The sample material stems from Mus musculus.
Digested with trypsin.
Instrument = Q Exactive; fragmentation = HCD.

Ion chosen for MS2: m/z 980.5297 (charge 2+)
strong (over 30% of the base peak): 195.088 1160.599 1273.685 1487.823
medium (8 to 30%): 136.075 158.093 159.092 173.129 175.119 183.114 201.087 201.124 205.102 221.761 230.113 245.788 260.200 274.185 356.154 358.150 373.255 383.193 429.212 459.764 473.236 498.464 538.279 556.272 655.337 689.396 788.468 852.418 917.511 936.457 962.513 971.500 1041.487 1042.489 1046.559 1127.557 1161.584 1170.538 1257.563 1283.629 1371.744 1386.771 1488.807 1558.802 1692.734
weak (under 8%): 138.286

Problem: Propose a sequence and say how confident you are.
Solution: SLSNATIINEEVLNAMLK
Probability correct: 0.99
Other contenders: n/a

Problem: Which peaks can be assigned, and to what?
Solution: 1273.685 = y(11)+, 1160.599 = y(10)+, 1487.823 = y(13)+, 201.124 = b(2)+, 1386.771 = y(12)+, 917.511 = y(8)+, 689.396 = y(6)+, 173.129 = a(2)+, 1046.559 = y(9)+, 473.236 = b(5)+, 260.200 = y(2)+, 556.272 = b(6)-H2O+, 788.468 = y(7)+, 183.114 = b(2)-H2O+

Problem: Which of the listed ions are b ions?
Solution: b2 and b5.